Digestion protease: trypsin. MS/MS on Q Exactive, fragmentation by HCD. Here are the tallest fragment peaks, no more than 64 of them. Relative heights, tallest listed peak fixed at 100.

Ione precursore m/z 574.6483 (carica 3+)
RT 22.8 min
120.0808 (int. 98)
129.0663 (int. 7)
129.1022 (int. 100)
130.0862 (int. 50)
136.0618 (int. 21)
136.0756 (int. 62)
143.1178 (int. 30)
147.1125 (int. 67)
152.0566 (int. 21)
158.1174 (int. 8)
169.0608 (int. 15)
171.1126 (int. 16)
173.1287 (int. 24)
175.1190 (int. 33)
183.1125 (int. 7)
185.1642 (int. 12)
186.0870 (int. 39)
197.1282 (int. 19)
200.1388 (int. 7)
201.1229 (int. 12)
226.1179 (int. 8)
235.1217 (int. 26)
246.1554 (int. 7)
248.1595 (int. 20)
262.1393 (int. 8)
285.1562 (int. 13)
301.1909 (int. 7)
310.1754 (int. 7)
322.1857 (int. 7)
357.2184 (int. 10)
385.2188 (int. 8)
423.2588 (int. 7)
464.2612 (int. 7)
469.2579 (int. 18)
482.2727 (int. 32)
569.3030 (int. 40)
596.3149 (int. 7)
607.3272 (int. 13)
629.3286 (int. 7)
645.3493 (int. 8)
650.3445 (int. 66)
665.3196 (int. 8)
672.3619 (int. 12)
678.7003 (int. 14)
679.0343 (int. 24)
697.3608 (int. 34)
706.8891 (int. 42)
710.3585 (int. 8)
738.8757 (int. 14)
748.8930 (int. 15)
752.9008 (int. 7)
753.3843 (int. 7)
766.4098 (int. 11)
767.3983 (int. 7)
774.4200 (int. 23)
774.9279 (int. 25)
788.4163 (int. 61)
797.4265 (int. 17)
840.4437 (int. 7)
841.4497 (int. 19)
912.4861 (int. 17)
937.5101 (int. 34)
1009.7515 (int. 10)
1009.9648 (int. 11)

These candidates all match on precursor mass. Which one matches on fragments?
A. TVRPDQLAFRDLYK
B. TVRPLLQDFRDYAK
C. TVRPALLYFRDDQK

It's A: TVRPDQLAFRDLYK.

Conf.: 0.99
Ions assigned:
m/z 147.1125: y1
m/z 310.1754: y2
m/z 423.2588: y3
m/z 841.4497: y6
m/z 912.4861: y7
m/z 201.1229: b2
m/z 569.3030: b5
m/z 285.1562: b5 2+
m/z 697.3608: b6
m/z 650.3445: b11 2+
m/z 706.8891: b12 2+
m/z 788.4163: b13 2+
m/z 129.1022: y1-H2O
m/z 130.0862: y1-NH3
m/z 752.9008: y12-NH3 2+
m/z 183.1125: b2-H2O
m/z 173.1287: a2
m/z 385.2188: internal RDL
m/z 120.0808: immonium F
m/z 136.0756: immonium Y